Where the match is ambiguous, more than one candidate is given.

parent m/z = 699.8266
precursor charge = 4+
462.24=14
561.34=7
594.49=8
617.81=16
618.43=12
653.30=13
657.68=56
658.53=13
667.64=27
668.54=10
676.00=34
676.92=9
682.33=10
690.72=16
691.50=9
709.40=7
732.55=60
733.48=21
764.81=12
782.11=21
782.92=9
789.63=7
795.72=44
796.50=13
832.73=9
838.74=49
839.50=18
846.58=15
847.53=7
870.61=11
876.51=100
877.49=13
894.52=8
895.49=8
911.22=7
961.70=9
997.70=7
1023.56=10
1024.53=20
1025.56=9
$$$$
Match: GILEGNKYTEEVIYKEENM[+15.9949]DYDK
Match probability: 90%
Formula: C122H186N28O45S
Monoisotopic mass: 2795.2848 Da
Precursor error: -2.7 ppm
Intensity explained: 52%
Precursor neutral mass: 2795.277 Da
Ions assigned:
594.49	y9 2+
617.81	b11 2+
667.64	b12 2+
676.00	y10 2+
732.55	y11 2+
782.11	y12 2+
795.72	y19 3+
838.74	y20 3+
846.58	y13 2+
876.51	y21 3+
911.22	y14 2+
961.70	y15 2+

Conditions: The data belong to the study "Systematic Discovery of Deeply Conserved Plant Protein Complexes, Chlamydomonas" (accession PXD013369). The sample analysed here came from Chlamydomonas reinhardtii. Experimental condition: run type: fraction series; strain: UTEX 2337 (cell wall-less); material: whole cells; extract: nuclear extract (CelLytic PN kit); method: size exclusion fractionation (BioSep-SEC-s4000), Orbitrap Fusion; fraction: 27. Enzymatic digestion was performed using trypsin. Expect fragment mass errors of up to 0.5 m/z.